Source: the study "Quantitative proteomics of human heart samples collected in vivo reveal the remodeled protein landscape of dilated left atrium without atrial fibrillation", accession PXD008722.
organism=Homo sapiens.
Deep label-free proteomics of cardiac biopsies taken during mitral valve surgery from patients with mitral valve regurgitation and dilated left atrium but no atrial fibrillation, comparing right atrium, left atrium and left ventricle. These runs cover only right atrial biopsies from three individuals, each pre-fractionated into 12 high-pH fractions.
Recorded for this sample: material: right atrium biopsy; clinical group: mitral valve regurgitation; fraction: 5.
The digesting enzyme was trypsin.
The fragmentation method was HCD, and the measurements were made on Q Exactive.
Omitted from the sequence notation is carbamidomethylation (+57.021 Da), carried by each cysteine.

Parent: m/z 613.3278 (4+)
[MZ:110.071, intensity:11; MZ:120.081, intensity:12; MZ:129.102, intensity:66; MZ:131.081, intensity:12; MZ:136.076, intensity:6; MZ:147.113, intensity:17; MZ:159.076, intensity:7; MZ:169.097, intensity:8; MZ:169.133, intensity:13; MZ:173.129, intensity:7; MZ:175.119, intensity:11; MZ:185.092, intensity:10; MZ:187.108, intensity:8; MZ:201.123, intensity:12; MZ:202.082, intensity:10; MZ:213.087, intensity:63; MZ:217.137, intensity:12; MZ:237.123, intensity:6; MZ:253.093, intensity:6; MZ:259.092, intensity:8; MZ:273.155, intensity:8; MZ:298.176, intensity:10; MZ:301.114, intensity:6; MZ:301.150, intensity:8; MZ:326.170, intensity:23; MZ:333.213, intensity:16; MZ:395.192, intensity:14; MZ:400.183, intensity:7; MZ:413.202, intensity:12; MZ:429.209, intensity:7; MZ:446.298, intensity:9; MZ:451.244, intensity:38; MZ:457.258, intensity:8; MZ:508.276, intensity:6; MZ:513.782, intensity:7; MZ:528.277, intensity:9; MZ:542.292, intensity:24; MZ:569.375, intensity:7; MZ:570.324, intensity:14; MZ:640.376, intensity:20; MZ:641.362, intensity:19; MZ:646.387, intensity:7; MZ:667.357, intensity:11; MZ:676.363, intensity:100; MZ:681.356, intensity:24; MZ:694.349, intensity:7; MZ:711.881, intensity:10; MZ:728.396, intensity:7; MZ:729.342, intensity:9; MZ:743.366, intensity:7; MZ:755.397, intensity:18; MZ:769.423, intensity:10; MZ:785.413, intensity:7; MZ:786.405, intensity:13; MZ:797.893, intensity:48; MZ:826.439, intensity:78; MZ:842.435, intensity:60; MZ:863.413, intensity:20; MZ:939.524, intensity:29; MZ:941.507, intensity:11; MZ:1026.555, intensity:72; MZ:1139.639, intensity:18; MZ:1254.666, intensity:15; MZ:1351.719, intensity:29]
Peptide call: IKGGADVSGGVSAPDISLGEGHLSVK
Conf.: 0.99
Modifications: none | Chemical formula: C105H176N30O37 | Calculated monoisotopic mass: 2449.2813 Da | Explained intensity: 76% | Bond coverage: 18 of 25 | Protein match: Neuroblast differentiation-associated protein AHNAK (AHNAK, Q09666) | Neutral mass: 2449.282 Da
Annotated peaks:
- immonium H, 110.071
- y1-H2O, 129.102
- int SA-CO, 131.081
- y1, 147.113
- int SA, 159.076
- int AP, 169.097
- int IS-CO, 173.129
- int PD-CO, 185.092
- int VS, 187.108
- int IS, 201.123
- int SGG, 202.082
- int PD, 213.087
- int GGAD, 301.114
- int VSGG, 301.150
- int PDI, 326.170
- y3, 333.213
- int PDIS, 413.202
- y4, 446.298
- y13^3, 451.244
- y10^2, 513.782
- b6, 542.292
- y11^2, 570.324
- y6, 640.376
- b7, 641.362
- y13-H2O^2, 667.357
- y13^2, 676.363
- y14^2, 711.881
- b8, 728.396
- y15^2, 755.397
- y7, 769.423
- b9, 785.413
- y8, 826.439
- b10, 842.435
- y9, 939.524
- b11, 941.507
- y10, 1026.555
- y11, 1139.639
- y12, 1254.666
- y13, 1351.719